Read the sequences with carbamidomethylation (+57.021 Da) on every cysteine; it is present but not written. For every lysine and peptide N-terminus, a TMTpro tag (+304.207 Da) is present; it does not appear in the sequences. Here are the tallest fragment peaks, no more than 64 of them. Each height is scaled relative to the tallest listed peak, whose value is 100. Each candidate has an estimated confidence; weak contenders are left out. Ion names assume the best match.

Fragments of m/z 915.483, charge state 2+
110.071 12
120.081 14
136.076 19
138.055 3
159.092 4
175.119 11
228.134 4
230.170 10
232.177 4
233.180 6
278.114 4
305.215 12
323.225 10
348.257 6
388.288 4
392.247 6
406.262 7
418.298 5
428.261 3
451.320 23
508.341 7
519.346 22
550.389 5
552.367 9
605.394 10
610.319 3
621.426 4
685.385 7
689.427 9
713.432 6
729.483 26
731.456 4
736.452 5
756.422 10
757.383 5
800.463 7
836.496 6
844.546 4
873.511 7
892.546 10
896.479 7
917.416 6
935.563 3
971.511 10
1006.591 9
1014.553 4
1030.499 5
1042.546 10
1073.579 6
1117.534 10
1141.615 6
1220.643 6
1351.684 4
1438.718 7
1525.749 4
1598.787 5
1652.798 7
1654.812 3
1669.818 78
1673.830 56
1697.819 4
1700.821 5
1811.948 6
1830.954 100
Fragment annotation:
* 120.081 = immonium F
* 175.119 = y1
* 305.215 = whole tag
* 392.247 = b1
* 610.319 = b3
* 713.432 = y6
* 757.383 = b4
* 800.463 = y7
* 917.416 = b5
* 1030.499 = b6
* 1073.579 = y9
* 1117.534 = b7
* 1220.643 = y10
* 1351.684 = y11
* 1438.718 = y12
* 1525.749 = b11-NH3
Peptide call: SSMFCLSPTNLLR
Certainty: 0.90
Chemical formula: C73[13C]7H133N19[15N]2O23S2; Monoisotopic mass: 1828.9500 Da; Explained intensity: 16%; Cleavages seen: 8 of 12; Observed mass: 1828.951 Da

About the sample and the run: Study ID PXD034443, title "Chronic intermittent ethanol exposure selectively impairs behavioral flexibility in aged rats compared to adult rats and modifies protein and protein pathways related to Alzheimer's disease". Organism of origin: Rattus norvegicus. Sample details: material: hippocampus; time: aged (70 weeks old at start); tmt mix: ethanol gavage and water gavage rats; fraction: 19. Protease used: trypsin. Mass spectrometer: Q Exactive HF.